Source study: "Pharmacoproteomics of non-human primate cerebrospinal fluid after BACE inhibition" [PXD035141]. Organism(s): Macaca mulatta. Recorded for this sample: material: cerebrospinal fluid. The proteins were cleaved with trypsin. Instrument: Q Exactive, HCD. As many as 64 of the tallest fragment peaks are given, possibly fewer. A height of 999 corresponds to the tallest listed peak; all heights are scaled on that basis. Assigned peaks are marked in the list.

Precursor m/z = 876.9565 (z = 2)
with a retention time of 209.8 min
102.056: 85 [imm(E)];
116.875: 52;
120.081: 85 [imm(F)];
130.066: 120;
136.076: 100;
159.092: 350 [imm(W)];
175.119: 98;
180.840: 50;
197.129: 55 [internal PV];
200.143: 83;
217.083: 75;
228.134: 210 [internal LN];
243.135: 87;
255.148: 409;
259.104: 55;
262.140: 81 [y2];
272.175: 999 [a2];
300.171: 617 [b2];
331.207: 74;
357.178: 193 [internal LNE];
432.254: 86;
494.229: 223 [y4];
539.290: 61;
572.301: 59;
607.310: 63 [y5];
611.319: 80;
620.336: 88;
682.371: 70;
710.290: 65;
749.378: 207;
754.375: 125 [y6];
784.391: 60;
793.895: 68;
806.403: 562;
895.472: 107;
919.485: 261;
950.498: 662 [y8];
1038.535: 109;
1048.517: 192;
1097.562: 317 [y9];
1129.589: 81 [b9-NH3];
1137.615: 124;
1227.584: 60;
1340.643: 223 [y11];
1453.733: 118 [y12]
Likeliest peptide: WLLNEFPVFITMDK
Probability correct: 99%
Mods: none | Theoretical neutral mass: 1751.8957 Da | Precursor mass error: +1.6 ppm | Intensity explained: 56% | Backbone bonds with an ion: 8 of 13 | From protein: Contactin-1 (CNTN1, G7N6Q4) | Protein positions: 172-185 | Taxon: Macaca mulatta | Neutral mass: 1751.898 Da